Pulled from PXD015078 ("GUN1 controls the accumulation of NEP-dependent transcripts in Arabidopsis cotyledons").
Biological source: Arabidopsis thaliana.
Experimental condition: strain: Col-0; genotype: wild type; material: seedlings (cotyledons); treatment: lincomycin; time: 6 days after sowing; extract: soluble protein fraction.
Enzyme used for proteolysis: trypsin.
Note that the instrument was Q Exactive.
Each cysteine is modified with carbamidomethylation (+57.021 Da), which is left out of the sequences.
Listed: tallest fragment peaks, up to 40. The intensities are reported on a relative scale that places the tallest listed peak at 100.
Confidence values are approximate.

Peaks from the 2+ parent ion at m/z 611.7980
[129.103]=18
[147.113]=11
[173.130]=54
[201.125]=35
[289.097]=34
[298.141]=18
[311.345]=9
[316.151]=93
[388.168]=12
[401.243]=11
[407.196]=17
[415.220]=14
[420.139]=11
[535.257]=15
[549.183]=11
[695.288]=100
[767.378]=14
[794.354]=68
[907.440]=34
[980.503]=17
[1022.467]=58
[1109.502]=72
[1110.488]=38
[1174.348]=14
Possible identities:
1. ISDLVCQMEK: 0.99
Mods: only the fixed ones
Chemical formula: C50H87N13O18S2
Intensity explained: 87%
Bond coverage: 8 of 9
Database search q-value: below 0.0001
Stretches of unproven order: M8-E9
Peaks accounted for: y(1)-H2O at 129.103, y(1) at 147.113, a(2) at 173.130, b(2) at 201.125, internal CQ at 289.097, b(3)-H2O at 298.141, b(3) at 316.151, internal VCQ at 388.168, y(3) at 407.196, internal SDLV at 415.220, internal CQM at 420.139, y(4) at 535.257, internal CQME at 549.183, y(5) at 695.288, y(6) at 794.354, y(7) at 907.440, y(8) at 1022.467, y(9) at 1109.502